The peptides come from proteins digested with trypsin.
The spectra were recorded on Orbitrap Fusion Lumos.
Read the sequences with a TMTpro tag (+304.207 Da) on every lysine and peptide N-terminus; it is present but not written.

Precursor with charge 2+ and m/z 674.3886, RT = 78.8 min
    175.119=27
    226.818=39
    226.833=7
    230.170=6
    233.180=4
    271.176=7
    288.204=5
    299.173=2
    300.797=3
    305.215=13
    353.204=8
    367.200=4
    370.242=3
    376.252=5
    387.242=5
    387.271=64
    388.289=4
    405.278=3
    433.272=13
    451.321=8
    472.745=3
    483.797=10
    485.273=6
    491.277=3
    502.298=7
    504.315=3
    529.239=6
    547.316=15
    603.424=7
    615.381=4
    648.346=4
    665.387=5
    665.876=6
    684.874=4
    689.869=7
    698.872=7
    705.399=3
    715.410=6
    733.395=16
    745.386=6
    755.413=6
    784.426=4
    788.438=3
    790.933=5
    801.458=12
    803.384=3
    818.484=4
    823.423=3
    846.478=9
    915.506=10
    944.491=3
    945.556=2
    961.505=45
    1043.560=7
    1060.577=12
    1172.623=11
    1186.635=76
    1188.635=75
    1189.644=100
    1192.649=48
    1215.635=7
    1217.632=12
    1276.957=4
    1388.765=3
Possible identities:
1) QNWLDVIR [very strong]
Modified residues: only the fixed ones
Elemental formula: C55[13C]7H99N15[15N]2O16
Mass error: -0.4 ppm
Backbone bonds with an ion: 7 of 7
Precursor neutral mass: 1346.763 Da
Stretches of unproven order: none
Fragment assignments: 387.27 = y3; 961.51 = b5; 175.12 = y1; 733.40 = b3; 547.32 = b2; 433.27 = b1; 305.22 = intact tag; 1060.58 = b6; 801.46 = y6; 915.51 = y7; 846.48 = b4; 271.18 = y2-NH3; 502.30 = y4; 485.27 = y4-NH3; 529.24 = int. NWLD; 665.88 = parent-NH3^2; 288.20 = y2; 665.39 = parent-H2O^2; 818.48 = a4; 615.38 = y5; 705.40 = a3; 370.24 = y3-NH3; 405.28 = a1